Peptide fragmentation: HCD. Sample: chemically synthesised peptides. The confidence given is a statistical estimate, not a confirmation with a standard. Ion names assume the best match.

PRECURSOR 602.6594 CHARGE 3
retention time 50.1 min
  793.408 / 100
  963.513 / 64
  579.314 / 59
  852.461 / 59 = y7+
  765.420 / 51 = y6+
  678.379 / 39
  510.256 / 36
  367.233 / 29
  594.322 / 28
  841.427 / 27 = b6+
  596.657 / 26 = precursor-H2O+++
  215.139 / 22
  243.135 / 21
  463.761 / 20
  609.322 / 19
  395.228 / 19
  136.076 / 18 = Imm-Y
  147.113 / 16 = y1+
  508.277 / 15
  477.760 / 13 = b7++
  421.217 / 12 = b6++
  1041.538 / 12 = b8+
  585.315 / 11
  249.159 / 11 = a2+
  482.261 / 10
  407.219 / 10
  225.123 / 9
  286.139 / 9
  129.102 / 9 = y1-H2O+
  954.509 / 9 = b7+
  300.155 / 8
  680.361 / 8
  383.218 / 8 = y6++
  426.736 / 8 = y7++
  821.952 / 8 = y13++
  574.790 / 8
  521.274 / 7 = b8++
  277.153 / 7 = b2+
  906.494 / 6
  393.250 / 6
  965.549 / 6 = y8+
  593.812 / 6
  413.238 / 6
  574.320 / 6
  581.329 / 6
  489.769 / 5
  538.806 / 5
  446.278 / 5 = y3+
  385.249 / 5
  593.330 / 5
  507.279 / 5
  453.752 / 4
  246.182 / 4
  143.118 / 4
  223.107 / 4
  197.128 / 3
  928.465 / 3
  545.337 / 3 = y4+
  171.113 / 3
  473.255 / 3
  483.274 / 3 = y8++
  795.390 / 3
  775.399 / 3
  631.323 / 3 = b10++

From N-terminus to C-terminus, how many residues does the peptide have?
14 residues.

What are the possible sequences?
YLKIC[+57.0215]YLSYGVWLK - 0.99

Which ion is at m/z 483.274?
m/z 483.274 is labelled y8++, which refers to the last 8 residues (LSYGVWLK), charge 2+.

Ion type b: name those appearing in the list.
b2, b6, b7, b8 and b10.

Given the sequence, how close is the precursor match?
Error in ppm: -1.2 (calculated m/z 602.6601).